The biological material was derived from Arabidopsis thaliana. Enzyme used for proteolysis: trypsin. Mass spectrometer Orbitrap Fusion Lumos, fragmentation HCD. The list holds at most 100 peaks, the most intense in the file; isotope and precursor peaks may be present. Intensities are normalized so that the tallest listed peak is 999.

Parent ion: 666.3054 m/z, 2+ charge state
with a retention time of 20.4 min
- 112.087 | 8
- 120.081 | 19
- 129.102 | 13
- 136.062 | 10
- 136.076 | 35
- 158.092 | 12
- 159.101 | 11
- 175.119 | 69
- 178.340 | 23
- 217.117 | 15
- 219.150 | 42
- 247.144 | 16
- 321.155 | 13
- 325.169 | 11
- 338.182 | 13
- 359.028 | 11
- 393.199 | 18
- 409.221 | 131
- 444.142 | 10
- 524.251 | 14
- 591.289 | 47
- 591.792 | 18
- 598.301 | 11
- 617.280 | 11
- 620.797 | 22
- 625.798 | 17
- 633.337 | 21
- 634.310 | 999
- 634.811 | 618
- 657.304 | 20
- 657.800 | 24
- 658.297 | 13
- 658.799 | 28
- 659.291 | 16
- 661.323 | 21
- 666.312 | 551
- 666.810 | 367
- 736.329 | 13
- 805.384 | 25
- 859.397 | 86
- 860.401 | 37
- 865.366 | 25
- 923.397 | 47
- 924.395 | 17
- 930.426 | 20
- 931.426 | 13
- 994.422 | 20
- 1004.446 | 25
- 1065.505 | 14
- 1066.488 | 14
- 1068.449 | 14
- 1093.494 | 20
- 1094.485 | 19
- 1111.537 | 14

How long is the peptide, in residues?
A total of 10 residues.

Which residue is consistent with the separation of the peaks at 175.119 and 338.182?
Taking the difference yields 163.063, in agreement with tyrosine (Y), residue mass 163.063.

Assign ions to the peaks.
175.119 [y1 +R], 338.182 [y2 +Y], 409.221 [y3 +A], 524.251 [y4 +D], 247.144 [b2 +FV], 661.323 [b5 +REE], 923.397 [b7 +M(+15.99)D], 994.422 [b8 +A], 158.092 [y1-NH3], 321.155 [y2-NH3], 736.329 [y6-CH4SO], 865.366 [y7-CH4SO], 1068.449 [y8-NH3], 859.397 [b7-CH4SO], 930.426 [b8-CH4SO], 1093.494 [b9-CH4SO], 219.150 [a2], 633.337 [a5], 634.310 [precursor-CH4SO^2], 657.304 [precursor-H2O^2], 657.800 [precursor-NH3^2], 112.087 [imm. R-NH3], 120.081 [imm. F], 136.076 [imm. Y], 634.811 [precursor-CH4SO^2 13C], 658.297 [precursor-NH3^2 13C], 860.401 [b7-CH4SO 13C], 924.395 [b7 13C], 931.426 [b8-CH4SO 13C]

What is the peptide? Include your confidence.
{"FVREEM(+15.99)DAYR": 0.99}

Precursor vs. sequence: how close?
Error -1.0 ppm vs. calculated m/z 666.3061.

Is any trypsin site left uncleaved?
1: after R3.

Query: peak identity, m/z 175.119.
Ion: y1. m/z: 175.119. Corresponds to the last residue (R), charge 1+.